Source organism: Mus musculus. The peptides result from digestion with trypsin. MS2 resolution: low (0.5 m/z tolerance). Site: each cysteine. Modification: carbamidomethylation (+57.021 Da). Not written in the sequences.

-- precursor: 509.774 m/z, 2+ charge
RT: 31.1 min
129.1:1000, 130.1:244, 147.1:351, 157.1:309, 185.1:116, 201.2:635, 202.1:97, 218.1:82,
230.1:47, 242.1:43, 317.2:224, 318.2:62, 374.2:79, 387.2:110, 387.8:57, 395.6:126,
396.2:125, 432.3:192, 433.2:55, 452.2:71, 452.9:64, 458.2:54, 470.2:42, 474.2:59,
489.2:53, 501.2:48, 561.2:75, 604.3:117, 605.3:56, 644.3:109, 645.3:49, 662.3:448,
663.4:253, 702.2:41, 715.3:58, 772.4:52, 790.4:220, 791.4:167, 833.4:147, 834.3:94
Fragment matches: 147.1 = y1 +K | 317.2 = y3 +GL | 432.3 = y4 +N[+0.9840] | 561.2 = y5 +E | 662.3 = y6 +T | 790.4 = y7 +K | 395.6 = y7^2 | 452.2 = y8^2 +I | 458.2 = b4 | 702.2 = b6 +EN[+0.9840] | 129.1 = y1-H2O | 242.1 = y2-H2O | 644.3 = y6-H2O | 772.4 = y7-H2O | 201.2 = a2 | 433.2 = y4 iso1 | 663.4 = y6 iso1
Top candidate: DIKTEN[+0.9840]GLK [95%]
Formula: C43H75N11O17
Theoretical neutral mass: 1017.5342 Da
Explained intensity: 63%
Bond coverage: 7 of 8
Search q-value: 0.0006